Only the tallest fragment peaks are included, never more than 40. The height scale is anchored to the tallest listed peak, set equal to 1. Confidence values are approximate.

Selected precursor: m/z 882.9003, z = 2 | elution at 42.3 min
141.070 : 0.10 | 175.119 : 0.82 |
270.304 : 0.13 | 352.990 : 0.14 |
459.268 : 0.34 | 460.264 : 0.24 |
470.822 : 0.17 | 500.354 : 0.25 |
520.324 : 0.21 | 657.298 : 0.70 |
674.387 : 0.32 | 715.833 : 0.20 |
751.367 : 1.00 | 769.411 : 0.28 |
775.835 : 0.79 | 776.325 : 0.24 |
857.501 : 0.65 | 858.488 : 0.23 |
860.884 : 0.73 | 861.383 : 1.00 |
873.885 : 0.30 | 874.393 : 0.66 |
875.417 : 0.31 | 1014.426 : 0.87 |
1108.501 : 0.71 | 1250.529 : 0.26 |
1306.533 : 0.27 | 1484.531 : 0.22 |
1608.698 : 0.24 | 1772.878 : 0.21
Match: ITPAHDQNDYEVGQR with a sodium ion in place of a proton (+21.982 Da) (unlocalised)
Confidence in the match: 40%
Measured neutral mass: 1763.786 Da
Peak assignments:
141.070 : 0.10 <?> | 175.119 : 0.82 <y1> |
270.304 : 0.13 <?> | 352.990 : 0.14 <?> |
459.268 : 0.34 <y4> | 460.264 : 0.24 <?> |
470.822 : 0.17 <?> | 500.354 : 0.25 <?> |
520.324 : 0.21 <?> | 657.298 : 0.70 <b6> |
674.387 : 0.32 <?> | 715.833 : 0.20 <?> |
751.367 : 1.00 <y6> | 769.411 : 0.28 <?> |
775.835 : 0.79 <y13 2+> | 776.325 : 0.24 <?> |
857.501 : 0.65 <?> | 858.488 : 0.23 <?> |
860.884 : 0.73 <?> | 861.383 : 1.00 <?> |
873.885 : 0.30 <?> | 874.393 : 0.66 <precursor-NH3 2+> |
875.417 : 0.31 <?> | 1014.426 : 0.87 <b9> |
1108.501 : 0.71 <y9> | 1250.529 : 0.26 <?> |
1306.533 : 0.27 <b11> | 1484.531 : 0.22 <?> |
1608.698 : 0.24 <?> | 1772.878 : 0.21 <?>

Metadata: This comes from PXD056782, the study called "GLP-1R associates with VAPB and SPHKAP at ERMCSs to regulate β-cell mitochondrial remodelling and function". The sample material stems from Rattus norvegicus. Digest: trypsin. MS instrument: Q Exactive | fragmentation: HCD.